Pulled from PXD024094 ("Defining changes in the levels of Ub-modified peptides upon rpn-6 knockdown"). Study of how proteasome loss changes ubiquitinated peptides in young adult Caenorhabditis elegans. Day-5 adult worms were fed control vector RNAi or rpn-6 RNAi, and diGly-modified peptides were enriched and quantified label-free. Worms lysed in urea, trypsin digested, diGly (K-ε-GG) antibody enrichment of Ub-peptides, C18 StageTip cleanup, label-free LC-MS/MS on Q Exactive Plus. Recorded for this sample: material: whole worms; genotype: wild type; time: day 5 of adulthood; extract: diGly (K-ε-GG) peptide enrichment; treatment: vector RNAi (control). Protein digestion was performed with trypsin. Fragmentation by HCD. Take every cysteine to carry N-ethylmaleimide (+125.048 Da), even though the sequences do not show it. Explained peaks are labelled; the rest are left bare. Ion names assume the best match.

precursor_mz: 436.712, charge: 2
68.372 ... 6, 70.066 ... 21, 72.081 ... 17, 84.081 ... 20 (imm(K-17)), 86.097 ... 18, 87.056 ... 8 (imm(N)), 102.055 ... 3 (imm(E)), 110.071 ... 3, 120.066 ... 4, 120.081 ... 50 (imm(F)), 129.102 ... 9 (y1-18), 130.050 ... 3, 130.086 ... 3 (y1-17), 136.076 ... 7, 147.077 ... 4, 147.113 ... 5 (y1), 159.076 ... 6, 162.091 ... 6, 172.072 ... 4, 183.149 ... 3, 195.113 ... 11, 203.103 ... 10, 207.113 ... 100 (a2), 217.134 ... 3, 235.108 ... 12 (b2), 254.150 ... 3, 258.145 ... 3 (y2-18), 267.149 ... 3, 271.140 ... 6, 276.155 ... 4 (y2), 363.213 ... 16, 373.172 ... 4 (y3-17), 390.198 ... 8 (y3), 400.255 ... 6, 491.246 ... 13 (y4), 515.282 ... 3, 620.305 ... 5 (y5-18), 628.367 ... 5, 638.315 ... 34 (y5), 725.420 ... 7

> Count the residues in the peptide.
The peptide has 7 residues.

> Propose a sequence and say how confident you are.
SFFTNEK
Assignment confidence: 0.99
Not ruled out: none

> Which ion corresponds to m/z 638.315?
The peak at m/z 638.315 is the ion y5, which here means the last 5 residues (FTNEK), charge 1+.